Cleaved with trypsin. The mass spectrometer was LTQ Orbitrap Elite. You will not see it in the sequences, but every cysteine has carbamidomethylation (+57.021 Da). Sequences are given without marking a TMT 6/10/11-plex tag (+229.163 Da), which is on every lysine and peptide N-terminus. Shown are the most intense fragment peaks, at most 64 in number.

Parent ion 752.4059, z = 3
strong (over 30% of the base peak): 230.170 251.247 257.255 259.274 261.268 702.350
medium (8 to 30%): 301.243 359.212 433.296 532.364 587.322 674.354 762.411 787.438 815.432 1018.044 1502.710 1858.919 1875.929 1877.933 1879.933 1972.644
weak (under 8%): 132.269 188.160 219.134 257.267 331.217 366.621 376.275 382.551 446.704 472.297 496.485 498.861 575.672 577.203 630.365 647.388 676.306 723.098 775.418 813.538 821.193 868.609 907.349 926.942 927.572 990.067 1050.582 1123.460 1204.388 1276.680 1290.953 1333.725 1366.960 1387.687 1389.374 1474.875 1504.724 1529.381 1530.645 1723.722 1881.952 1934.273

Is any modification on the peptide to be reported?
Yes, the peptide has oxidation on M6.

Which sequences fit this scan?
ELDDLM[Oxidation]SSKDDVGK, almost certain, 99%

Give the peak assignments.
230.170 [whole tag], 331.217 [a1], 359.212 [b1], 376.275 [y1], 433.296 [y2], 472.297 [b2], 532.364 [y3], 587.322 [b3], 630.365 [y4-NH3], 647.388 [y4], 674.354 [a4], 702.350 [b4], 762.411 [y5], 787.438 [a5], 815.432 [b5], 1879.933 [b13]